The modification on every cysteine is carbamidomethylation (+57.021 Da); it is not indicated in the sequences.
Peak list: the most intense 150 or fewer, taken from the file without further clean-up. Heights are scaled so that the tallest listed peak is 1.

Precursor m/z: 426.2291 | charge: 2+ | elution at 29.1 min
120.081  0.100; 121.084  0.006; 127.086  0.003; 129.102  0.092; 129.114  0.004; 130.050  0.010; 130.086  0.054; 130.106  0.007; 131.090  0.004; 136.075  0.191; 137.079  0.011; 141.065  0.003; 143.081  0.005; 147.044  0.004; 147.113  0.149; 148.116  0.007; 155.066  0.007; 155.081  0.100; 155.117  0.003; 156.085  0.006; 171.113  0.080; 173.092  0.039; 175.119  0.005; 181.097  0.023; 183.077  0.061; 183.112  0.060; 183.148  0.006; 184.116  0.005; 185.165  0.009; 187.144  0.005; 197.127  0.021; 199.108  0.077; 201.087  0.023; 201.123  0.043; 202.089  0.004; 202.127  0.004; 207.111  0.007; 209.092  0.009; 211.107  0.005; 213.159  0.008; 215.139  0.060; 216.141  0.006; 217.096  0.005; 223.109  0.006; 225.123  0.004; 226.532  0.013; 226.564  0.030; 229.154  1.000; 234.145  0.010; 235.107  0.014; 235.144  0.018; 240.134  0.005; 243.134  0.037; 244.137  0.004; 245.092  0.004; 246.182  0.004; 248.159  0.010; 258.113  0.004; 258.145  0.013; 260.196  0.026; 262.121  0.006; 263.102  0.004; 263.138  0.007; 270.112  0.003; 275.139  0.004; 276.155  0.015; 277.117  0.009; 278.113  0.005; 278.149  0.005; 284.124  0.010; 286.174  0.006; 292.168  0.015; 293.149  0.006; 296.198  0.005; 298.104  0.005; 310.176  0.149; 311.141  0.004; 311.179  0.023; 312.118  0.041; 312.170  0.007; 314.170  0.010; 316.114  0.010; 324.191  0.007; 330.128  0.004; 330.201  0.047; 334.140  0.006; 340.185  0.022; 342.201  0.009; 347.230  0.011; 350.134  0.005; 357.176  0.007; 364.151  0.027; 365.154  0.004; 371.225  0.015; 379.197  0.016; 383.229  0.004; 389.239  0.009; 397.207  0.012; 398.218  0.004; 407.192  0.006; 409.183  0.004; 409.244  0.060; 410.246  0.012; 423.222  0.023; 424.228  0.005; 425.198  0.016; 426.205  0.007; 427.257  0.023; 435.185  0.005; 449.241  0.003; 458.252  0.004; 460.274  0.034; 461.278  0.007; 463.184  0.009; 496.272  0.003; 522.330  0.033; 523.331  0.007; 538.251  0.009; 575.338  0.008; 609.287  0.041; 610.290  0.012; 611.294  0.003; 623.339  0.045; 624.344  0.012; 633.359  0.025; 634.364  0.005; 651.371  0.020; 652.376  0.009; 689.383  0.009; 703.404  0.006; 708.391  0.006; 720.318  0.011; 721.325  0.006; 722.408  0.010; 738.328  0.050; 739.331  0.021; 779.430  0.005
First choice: EAELVYK
Confidence: 99%
Chemical formula: C39H62N8O13 | Monoisotopic mass: 850.4436 Da | Backbone bonds with an ion: 6 of 6 | Protein match: Probable butyrate kinase (buk, H9UAE4) | Residues: 268-274 | Neutral mass: 850.444 Da
Fragment annotation: y1-H2O 129.102 | y1-NH3 130.086 | y1-NH3 iso1 131.090 | imm(Y) 136.075 | imm(Y) iso1 137.079 | y1 147.113 | y1 iso1 148.116 | a2 173.092 | b2-H2O 183.077 | b2 201.087 | b2 iso1 202.089 | y2-H2O 292.168 | y2-NH3 293.149 | y2 310.176 | y2 iso1 311.179 | b3-H2O 312.118 | AEL internal 314.170 | ELV-H2O internal 324.191 | b3 330.128 | ELV internal 342.201 | y3 409.244 | y3 iso1 410.246 | y4 522.330 | y4 iso1 523.331 | y5-H2O 633.359 | y5-H2O iso1 634.364 | y5 651.371 | y5 iso1 652.376 | y6 722.408

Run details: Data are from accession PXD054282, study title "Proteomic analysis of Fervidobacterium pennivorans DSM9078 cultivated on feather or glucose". Sample origin: Fervidobacterium pennivorans DSM 9078. Recorded for this sample: strain: DSM 9078; genome: CP003260. Protein cleavage by trypsin. Instrument: Orbitrap Exploris 480.